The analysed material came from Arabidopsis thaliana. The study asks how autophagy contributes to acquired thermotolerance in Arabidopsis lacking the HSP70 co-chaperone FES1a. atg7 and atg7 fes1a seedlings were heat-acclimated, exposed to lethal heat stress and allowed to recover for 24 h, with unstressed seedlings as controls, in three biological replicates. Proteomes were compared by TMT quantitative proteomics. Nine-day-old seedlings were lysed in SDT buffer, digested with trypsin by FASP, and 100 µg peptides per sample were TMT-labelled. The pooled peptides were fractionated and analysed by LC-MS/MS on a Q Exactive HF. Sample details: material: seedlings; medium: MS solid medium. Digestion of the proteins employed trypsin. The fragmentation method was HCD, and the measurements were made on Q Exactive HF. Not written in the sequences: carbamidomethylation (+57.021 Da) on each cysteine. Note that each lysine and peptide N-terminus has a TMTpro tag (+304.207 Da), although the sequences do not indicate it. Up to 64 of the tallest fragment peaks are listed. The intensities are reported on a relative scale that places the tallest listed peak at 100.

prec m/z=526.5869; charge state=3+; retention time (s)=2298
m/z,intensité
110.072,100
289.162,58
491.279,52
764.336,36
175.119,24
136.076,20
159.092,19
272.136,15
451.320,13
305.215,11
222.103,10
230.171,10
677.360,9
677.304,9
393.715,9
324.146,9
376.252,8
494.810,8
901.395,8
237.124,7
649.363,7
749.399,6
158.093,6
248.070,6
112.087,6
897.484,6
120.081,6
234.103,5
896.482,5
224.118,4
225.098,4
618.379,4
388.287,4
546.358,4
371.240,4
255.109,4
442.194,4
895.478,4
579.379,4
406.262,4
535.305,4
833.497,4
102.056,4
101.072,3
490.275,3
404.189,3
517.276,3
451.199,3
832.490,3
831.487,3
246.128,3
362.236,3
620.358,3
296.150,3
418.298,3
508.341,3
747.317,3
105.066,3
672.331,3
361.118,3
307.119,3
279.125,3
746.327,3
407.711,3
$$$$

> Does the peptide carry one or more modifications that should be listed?
No, none.

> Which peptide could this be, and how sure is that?
ADWHSCLDNR
Assignment confidence: confident, 99%

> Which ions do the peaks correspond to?
175.119 (y1) | 289.162 (y2) | 404.189 (y3) | 517.276 (y4) | 677.304 (y5) | 764.336 (y6) | 901.395 (y7) | 451.199 (y7++) | 376.252 (b1) | 491.279 (b2) | 677.360 (b3) | 407.711 (b4++) | 158.093 (y1-NH3) | 272.136 (y2-NH3) | 746.327 (y6-H2O) | 747.317 (y6-NH3) | 442.194 (y7-H2O++) | 649.363 (a3) | 225.098 (internal HS) | 248.070 (internal SC) | 296.150 (internal WH-CO) | 324.146 (internal WH) | 110.072 (Imm-H) | 112.087 (Imm-R-NH3) | 159.092 (Imm-W) | 305.215 (intact tag)

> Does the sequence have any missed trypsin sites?
Count: 0.